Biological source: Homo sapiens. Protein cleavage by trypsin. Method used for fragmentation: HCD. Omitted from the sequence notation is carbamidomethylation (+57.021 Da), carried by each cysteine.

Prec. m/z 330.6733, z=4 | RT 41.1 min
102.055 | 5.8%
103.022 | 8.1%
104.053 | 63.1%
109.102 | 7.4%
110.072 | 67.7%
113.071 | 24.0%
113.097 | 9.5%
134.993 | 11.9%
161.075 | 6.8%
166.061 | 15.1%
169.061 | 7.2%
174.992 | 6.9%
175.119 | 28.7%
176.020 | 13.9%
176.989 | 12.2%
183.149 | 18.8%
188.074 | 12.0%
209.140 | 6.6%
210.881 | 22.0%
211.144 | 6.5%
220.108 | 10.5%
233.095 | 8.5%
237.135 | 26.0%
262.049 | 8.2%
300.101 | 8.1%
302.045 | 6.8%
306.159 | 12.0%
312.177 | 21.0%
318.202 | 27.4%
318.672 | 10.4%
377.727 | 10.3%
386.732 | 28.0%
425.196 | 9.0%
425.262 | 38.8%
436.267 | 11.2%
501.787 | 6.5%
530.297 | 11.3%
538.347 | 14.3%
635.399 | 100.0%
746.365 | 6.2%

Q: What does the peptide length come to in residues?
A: A total of 11 residues.

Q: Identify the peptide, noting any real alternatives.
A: MEGMVHPILHR
Certainty: confident, 99%

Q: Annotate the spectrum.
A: 102.06 [immonium E], 104.05 [immonium M], 110.07 [immonium H], 175.12 [y1], 183.15 [int(PI-CO)], 209.14 [int(VH-CO)], 211.14 [int(PI)], 233.10 [a2], 237.14 [int(VH)], 300.10 [b3-H2O], 312.18 [y2], 318.20 [y5^2+], 386.73 [y6^2+], 425.20 [int(GMVH)], 425.26 [y3], 436.27 [y7^2+], 501.79 [y8^2+], 530.30 [y9^2+], 538.35 [y4], 635.40 [y5]